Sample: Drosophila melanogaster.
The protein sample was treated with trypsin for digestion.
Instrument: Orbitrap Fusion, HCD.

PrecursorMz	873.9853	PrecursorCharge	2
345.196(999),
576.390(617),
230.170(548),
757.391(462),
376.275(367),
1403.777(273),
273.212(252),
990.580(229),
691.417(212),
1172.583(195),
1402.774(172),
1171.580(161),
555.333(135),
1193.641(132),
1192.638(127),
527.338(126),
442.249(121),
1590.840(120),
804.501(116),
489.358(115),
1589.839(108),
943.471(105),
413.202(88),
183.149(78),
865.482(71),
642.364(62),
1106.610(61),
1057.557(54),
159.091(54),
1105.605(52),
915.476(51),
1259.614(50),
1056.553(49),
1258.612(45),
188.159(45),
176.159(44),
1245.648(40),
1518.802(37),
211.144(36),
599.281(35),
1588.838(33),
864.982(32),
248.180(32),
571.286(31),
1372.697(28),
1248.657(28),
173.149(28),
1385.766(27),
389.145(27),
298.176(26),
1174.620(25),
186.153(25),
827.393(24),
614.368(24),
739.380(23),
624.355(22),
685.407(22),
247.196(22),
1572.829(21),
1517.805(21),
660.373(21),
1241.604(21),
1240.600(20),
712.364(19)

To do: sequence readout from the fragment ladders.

Since the precursor at m/z 873.9853 has charge 2+, its neutral mass is 1745.956 Da.

Here is the y series, read from the C-terminus and starting from water plus a proton (19.018):
y1 376.275: +357.257 = K(+229.16)
y2 489.358: +113.083 = L/I
y3 576.390: +87.032 = S
y4 691.417: +115.027 = D
y5 804.501: +113.084 = L/I
y6 990.580: +186.079 = W
y7 1105.605: +115.025 = D
y8 1192.638: +87.033 = S
y10 1402.774: +210.136 = a gap that could be L/I + P
Last y ion to whole peptide (MH+): 344.19 = D with the terminal +229.16

Reading from the N-terminal end, the b series starts at a proton (1.007):
b1 345.196: +344.189 = D with the terminal +229.16
b2 442.249: +97.053 = P
b3 555.333: +113.084 = L/I
b4 642.364: +87.031 = S
b5 757.391: +115.027 = D
b6 943.471: +186.080 = W
b7 1056.553: +113.082 = L/I
b8 1171.580: +115.027 = D
b9 1258.612: +87.032 = S
Difference between MH+ less water and the last b ion: 470.34 = a gap that could be K(+229.16) + L/I

(+229.16)-DPISDWLDSLK(+229.16) is the matched peptide, and its calculated mass is 1745.961 Da. These steps cannot tell L from I.

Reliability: 99%
Interpreted peaks: [(159.091, "imm W"), (183.149, "int PI-CO"), (211.144, "int PI"), (230.170, "tag ion"), (298.176, "int PIS"), (345.196, "b1"), (376.275, "y1"), (389.145, "int SDW"), (413.202, "int PISD"), (442.249, "b2"), (489.358, "y2"), (527.338, "a3"), (555.333, "b3"), (576.390, "y3"), (599.281, "int PISDW"), (614.368, "a4"), (624.355, "b4-H2O"), (642.364, "b4"), (691.417, "y4"), (712.364, "int PISDWL"), (739.380, "b5-H2O"), (757.391, "b5"), (804.501, "y5"), (864.982, "p-H2O++"), (915.476, "a6"), (943.471, "b6"), (990.580, "y6"), (1056.553, "b7"), (1057.557, "b7 iso1"), (1105.605, "y7"), (1106.610, "y7 iso1"), (1171.580, "b8"), (1172.583, "b8 iso1"), (1174.620, "y8-H2O"), (1192.638, "y8"), (1193.641, "y8 iso1"), (1240.600, "b9-H2O"), (1241.604, "b9-H2O iso1"), (1258.612, "b9"), (1259.614, "b9 iso1"), (1402.774, "y10"), (1403.777, "y10 iso1")]